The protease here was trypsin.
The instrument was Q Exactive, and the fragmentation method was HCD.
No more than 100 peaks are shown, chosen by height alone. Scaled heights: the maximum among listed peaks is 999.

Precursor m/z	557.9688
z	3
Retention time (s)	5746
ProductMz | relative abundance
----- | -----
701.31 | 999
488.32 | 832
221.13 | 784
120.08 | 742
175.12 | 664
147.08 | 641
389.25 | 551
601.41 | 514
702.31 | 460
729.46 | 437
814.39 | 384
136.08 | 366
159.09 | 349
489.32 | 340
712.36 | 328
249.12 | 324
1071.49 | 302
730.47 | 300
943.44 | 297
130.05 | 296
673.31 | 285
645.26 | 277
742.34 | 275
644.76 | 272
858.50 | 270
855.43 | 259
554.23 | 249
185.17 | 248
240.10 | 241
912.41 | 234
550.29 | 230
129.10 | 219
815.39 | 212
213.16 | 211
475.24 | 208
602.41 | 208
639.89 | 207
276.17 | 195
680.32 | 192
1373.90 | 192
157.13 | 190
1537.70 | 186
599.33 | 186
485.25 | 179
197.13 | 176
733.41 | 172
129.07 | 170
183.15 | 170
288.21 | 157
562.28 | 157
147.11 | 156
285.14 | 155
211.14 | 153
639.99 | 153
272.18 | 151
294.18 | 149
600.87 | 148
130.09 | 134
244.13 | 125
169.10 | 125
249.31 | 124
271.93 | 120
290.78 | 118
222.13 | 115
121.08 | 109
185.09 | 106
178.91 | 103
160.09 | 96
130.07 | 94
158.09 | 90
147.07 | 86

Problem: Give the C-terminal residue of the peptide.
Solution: Arginine, symbol R.

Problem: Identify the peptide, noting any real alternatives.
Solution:
  HFGPDFLEQIVLTR | 0.99

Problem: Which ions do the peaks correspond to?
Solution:
120.08: imm. F
121.08: imm. F+i
158.09: y1-NH3
175.12: y1
276.17: y2
285.14: b2
389.25: y3
488.32: y4
489.32: y4+i
554.23: b5
601.41: y5
602.41: y5+i
673.31: a6
701.31: b6
702.31: b6+i
729.46: y6
730.47: y6+i
814.39: b7
815.39: b7+i
858.50: y7
943.44: b8
1071.49: b9

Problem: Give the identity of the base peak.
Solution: m/z 701.31 corresponds to b6, i.e. the first 6 residues (HFGPDF), charge 1+.

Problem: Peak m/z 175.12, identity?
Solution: The peak at m/z 175.12 is y1: the last residue (R), charge 1+.

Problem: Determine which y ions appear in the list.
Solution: y1, y2, y3, y4, y5, y6 and y7.

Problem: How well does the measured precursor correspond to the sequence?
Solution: That is an error of +3.9 ppm, since the calculated m/z is 557.9666.